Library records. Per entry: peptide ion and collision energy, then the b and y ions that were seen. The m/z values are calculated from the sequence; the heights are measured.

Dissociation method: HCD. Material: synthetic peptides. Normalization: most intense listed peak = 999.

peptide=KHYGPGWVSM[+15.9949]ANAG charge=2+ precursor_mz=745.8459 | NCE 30
<peaks>
[925.468 999] <b8+>,
[672.811 944] <b12++>,
[708.330 751] <b13++>,
[615.790 661] <b11++>,
[826.399 637] <b7+>,
[429.224 587] <b3+>,
[266.161 554] <b2+>,
[580.271 410] <b10++>,
[486.246 345] <b4+>,
[261.119 266] <y3+>,
[1012.500 251] <b9+>,
[506.754 207] <b9++>,
[1230.572 178] <b11+>,
[147.076 163] <y2+>,
[332.156 150] <y4+>,
[566.224 150] <y6+>,
[1159.535 146] <b10+>,
[640.320 130] <b6+>,
[463.238 111] <b8++>,
[1062.467 108] <y11+>,
[413.703 104] <b7++>,
[1005.446 104] <y10+>,
[665.292 89] <y7+>,
[583.299 70] <b5+>,
[479.192 61] <y5+>,
[1225.531 39] <y12+>
</peaks>

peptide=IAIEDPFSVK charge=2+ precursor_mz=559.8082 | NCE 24
<peaks>
[934.488 999] <y8+>,
[185.128 771] <b2+>,
[821.404 738] <y7+>,
[467.748 572] <y8++>,
[1005.525 459] <y9+>,
[692.361 338] <y6+>,
[577.334 309] <y5+>,
[298.213 123] <b3+>,
[503.266 54] <y9++>,
[427.255 53] <b4+>,
[542.282 52] <b5+>,
[333.213 29] <y3+>,
[147.113 27] <y1+>,
[246.181 16] <y2+>,
[786.403 9] <b7+>,
[873.435 6] <b8+>,
[480.282 6] <y4+>,
[972.504 6] <b9+>
</peaks>

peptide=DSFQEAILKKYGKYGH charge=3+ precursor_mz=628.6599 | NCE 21
<peaks>
[767.922 999] <y13++>,
[703.893 819] <y12++>,
[841.457 631] <y14++>,
[639.372 471] <y11++>,
[203.066 251] <b2+>,
[724.341 206] <y6+>,
[547.311 194] <y9++>,
[603.853 171] <y10++>,
[156.077 165] <y1+>,
[490.769 151] <y8++>,
[864.951 136] <b15++>,
[662.351 117] <b11++>,
[426.722 104] <y7++>,
[362.674 99] <y6++>,
[607.236 85] <b5+>,
[678.273 77] <b6+>,
[904.441 74] <b8+>,
[478.193 73] <b4+>,
[350.135 67] <b3+>,
[791.357 60] <b7+>,
[1160.631 42] <b10+>,
[852.436 36] <y7+>,
[213.098 19] <y2+>
</peaks>

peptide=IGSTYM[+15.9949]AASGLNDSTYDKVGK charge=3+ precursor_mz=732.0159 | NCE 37
<peaks>
[204.134 999] <y2+>,
[431.298 647] <y4+>,
[147.113 605] <y1+>,
[303.203 586] <y3+>,
[897.468 579] <y8+>,
[546.325 530] <y5+>,
[709.388 454] <y6+>,
[1383.675 354] <y13+>,
[258.145 349] <b3+>,
[810.436 331] <y7+>,
[1126.537 304] <y10+>,
[1012.495 278] <y9+>,
[171.113 211] <b2+>,
[1296.643 188] <y12+>,
[692.341 146] <y13++>,
[763.378 135] <y15++>,
[1454.712 132] <y14+>,
[1525.749 128] <y15+>
</peaks>